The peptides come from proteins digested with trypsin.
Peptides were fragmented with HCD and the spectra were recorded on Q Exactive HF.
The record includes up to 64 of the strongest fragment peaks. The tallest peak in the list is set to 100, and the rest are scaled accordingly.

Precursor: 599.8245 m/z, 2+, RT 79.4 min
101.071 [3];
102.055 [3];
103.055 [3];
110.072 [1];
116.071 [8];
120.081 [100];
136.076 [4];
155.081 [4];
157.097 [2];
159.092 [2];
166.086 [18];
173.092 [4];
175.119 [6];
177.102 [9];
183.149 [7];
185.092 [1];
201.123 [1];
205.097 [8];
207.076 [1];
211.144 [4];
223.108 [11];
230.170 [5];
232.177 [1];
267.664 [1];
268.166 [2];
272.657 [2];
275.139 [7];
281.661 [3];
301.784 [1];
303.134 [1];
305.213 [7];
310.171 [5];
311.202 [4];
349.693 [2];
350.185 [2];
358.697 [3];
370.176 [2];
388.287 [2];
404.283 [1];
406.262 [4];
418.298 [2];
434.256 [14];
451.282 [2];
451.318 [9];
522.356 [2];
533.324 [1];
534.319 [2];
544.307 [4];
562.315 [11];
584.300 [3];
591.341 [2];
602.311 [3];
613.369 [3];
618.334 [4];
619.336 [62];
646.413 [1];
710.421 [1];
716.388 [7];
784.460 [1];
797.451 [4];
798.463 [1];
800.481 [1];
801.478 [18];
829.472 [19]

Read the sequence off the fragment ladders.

The precursor at m/z 599.8245, charge 2+, has a neutral mass of 1197.634 Da.

In the y series, reading runs from the C-terminus and begins at water plus a proton (19.018):
y1 166.086: +147.068 = F
y2 223.108: +57.022 = G
y3 370.176: +147.068 = F
MH+ - last y ion: 828.47 = a gap, left open

b ladder (N-terminus first), start = proton (1.007):
b1 434.256: +433.249 = E with the terminal +304.21
b2 562.315: +128.059 = Q
b3 619.336: +57.021 = G
b4 716.388: +97.052 = P
b5 829.472: +113.084 = L/I
Going from the last b ion to the whole peptide (MH+ minus water): 351.16 = a gap, left open

The peptide matched here is (+304.21)-EQGPLFGF; its mass is calculated as 1197.635 Da. The ladders do not distinguish L from I.

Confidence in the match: 0.99
Marked peaks:
101.071 → imm. Q
102.055 → imm. E
120.081 → imm. F
155.081 → internal GP
166.086 → y1
183.149 → internal PL-CO
205.097 → y2-H2O
211.144 → internal PL
223.108 → y2
268.166 → internal GPL
305.213 → tag ion
370.176 → y3
406.262 → a1
434.256 → b1
534.319 → a2
544.307 → b2-H2O
562.315 → b2
591.341 → a3
602.311 → b3-NH3
619.336 → b3
716.388 → b4
801.478 → a5
829.472 → b5